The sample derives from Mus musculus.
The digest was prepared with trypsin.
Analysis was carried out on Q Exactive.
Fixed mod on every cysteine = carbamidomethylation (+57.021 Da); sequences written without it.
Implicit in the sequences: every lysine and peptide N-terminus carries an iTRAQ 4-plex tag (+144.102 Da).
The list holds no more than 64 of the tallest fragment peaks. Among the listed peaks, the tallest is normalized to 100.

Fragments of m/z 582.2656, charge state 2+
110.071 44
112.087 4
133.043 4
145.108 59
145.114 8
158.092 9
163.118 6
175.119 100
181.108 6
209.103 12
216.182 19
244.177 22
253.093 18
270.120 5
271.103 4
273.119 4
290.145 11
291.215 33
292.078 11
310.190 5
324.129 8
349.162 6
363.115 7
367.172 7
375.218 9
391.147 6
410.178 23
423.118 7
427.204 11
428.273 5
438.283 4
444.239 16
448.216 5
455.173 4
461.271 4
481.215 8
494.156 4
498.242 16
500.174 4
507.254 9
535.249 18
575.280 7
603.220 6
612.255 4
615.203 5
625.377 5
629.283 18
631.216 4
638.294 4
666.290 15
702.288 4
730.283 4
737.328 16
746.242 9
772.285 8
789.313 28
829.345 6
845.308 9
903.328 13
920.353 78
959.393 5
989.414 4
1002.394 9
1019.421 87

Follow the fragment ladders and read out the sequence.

The precursor at m/z 582.2656 with charge 2+ has a neutral mass of 1162.517 Da.

Reading the y ions from the C-terminus, with water plus a proton (19.018) as the start:
y1 175.119: +156.101 = R
y2 290.145: +115.026 = D
y3 427.204: +137.059 = H
y4 498.242: +71.038 = A
y5 629.283: +131.041 = M
y6 789.313: +160.030 = C(+57.02)
y7 920.353: +131.040 = M
Whole peptide (MH+) minus the last y ion: 243.17 = V with the terminal +144.10

b-ion series, N-terminus onward, starting at 1.007 (a proton):
b1 244.177: +243.170 = V with the terminal +144.10
b2 375.218: +131.041 = M
b3 535.249: +160.031 = C(+57.02)
b4 666.290: +131.041 = M
b5 737.328: +71.038 = A
b7 989.414: +252.086 = a gap that fits D + H (order open)
Gap between the last b ion and the whole peptide (MH+, less water): 156.10 = R

Match: VMCMAHDR, calculated mass 1162.517 Da.

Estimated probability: 99%
Matched peaks: immonium H at 110.071, immonium R-NH3 at 112.087, immonium C(cam) at 133.043, cleaved tag at 145.108, y1-NH3 at 158.092, y1 at 175.119, int(AH-CO) at 181.108, int(AH) at 209.103, a1 at 216.182, b1 at 244.177, int(HD) at 253.093, y2-NH3 at 273.119, y2 at 290.145, int(MC) at 292.078, int(AHD) at 324.129, int(CMA) at 363.115, b2 at 375.218, y3-NH3 at 410.178, int(MCM) at 423.118, y3 at 427.204, int(MAHD) at 455.173, y4-NH3 at 481.215, int(MCMA) at 494.156, y4 at 498.242, int(CMAH) at 500.174, a3 at 507.254, b3 at 535.249, y5-NH3 at 612.255, y5 at 629.283, a4 at 638.294, b4 at 666.290, b5 at 737.328, y6-NH3 at 772.285, y6 at 789.313, y7-NH3 at 903.328, y7 at 920.353, b7 at 989.414